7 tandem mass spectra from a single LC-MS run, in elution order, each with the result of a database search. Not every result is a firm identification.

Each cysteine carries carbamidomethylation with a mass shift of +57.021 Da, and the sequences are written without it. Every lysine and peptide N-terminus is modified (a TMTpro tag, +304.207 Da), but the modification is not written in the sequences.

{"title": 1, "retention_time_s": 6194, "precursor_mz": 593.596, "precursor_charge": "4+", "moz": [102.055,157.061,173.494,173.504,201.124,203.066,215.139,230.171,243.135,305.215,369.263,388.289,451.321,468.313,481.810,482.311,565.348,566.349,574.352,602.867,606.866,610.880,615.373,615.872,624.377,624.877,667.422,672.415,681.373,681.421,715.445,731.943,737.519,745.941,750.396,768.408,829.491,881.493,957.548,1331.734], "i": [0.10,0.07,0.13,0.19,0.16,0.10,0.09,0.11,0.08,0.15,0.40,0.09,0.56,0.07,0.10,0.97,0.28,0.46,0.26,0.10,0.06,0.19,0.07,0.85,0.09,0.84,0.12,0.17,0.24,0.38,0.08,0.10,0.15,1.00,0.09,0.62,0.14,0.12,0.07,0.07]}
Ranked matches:
- KPEPSTLEISDDK 99%
Elemental formula: C86[13C]21H178N18[15N]6O34
Calculated monoisotopic mass: 2370.3464 Da
Bond coverage: 10 of 12
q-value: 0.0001
Fragment ions:
y1 451.321
y2 566.349
y3 681.373
y4 768.408
y5 881.493
b1 737.519
b1^2+ 369.263
b3^2+ 482.311
b5^2+ 574.352
b6^2+ 624.877
b7^2+ 681.421
b8^2+ 745.941
y4-H2O 750.396
b5-H2O^2+ 565.348
b6-H2O^2+ 615.872
b7-H2O^2+ 672.415
internal IS 201.124
internal SD 203.066
internal TL 215.139
internal LE 243.135
imm(E) 102.055
whole tag 305.215

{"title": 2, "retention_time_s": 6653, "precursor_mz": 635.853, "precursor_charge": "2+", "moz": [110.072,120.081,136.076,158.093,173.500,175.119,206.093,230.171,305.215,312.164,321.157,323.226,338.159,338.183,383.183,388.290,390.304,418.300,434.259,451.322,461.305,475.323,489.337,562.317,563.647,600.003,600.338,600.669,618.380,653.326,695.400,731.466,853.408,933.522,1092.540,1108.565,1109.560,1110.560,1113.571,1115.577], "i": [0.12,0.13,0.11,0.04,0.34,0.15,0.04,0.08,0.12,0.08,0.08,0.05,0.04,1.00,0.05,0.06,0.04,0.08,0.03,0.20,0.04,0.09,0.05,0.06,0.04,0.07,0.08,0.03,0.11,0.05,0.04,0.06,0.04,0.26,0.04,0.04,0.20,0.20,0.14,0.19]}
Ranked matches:
- LAELSDYR 85%
- anything else 15%
Elemental formula: C50[13C]7H92N12[15N]2O18
Calculated monoisotopic mass: 1269.6890 Da
Bond coverage: 6 of 7
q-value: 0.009
Fragment ions:
y1 175.119
y2 338.183
y5 653.326
y7 853.408
b1 418.300
b2 489.337
b3 618.380
b4 731.466
b6 933.522
y1-NH3 158.093
y2-NH3 321.157
a1 390.304
imm(Y) 136.076
whole tag 305.215

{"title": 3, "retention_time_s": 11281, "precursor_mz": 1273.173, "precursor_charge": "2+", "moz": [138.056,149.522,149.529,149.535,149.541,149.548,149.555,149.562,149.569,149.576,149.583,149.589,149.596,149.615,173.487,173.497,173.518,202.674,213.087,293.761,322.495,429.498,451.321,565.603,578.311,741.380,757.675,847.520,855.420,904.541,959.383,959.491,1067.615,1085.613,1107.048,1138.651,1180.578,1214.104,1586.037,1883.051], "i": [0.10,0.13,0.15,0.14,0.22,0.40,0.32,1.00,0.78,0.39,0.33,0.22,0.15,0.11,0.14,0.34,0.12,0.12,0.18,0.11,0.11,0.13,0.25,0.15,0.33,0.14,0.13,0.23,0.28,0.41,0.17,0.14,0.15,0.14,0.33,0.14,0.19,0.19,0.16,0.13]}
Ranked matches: unidentified

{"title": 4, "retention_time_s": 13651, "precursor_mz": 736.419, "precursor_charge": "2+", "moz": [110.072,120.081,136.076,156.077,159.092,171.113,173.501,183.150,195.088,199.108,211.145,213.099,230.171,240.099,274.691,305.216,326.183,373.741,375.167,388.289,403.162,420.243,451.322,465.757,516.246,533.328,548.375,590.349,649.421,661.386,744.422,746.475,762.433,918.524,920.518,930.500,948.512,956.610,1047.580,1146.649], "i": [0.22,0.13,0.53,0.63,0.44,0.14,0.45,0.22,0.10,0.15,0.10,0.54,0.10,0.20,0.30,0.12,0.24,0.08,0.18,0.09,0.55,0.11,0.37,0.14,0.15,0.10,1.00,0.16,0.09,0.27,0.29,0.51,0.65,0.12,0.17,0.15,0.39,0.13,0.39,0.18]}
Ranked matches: unidentified

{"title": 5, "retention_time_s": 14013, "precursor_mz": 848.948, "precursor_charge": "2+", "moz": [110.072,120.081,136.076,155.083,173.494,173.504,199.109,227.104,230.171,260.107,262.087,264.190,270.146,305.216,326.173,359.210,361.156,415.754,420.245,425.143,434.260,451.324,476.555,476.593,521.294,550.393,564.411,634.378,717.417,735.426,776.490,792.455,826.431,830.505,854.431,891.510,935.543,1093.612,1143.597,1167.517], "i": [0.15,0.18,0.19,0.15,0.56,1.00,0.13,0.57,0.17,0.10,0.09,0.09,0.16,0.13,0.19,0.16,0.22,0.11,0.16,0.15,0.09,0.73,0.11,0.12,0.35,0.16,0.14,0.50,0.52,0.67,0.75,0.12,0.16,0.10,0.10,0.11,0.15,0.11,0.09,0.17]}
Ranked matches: unassigned

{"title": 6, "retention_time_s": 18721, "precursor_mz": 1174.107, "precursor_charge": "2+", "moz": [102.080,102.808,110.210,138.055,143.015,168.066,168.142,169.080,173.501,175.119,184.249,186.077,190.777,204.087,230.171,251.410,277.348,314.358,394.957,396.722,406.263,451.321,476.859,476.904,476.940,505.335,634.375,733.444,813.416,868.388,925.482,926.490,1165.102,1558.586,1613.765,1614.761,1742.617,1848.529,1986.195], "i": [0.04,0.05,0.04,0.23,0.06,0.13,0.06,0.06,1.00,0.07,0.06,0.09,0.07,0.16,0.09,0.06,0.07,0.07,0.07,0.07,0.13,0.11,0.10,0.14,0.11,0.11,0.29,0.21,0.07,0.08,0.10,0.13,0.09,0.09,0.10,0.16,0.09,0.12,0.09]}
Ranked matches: unknown

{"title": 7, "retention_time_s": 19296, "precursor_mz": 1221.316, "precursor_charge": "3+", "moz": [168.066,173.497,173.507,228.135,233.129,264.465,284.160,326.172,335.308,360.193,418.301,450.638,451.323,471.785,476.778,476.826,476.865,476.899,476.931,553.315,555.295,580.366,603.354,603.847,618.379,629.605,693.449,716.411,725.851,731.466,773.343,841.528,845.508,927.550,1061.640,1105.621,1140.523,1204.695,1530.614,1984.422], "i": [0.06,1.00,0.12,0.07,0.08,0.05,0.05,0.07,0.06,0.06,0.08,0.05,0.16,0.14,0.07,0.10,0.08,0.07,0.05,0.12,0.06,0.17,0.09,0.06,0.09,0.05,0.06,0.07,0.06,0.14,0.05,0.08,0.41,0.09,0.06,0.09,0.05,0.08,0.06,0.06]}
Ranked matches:
- IAELNPYVQVSSSSAPLDETTDLSFLEK 90%
Elemental formula: C151[13C]14H263N33[15N]4O55
Calculated monoisotopic mass: 3660.9271 Da
Bond coverage: 10 of 27
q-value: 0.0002
Fragment ions:
y1 451.323
y2 580.366
y3 693.449
y5 927.550
b1 418.301
b3 618.379
b4 731.466
b5 845.508
b7 1105.621
b8 1204.695
internal PLD 326.172
internal PYV 360.193

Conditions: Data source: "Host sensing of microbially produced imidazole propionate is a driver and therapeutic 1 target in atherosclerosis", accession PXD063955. Material from Mus musculus was analysed. Protease for the digest: trypsin. Instrument: Orbitrap Fusion (fragmentation by HCD).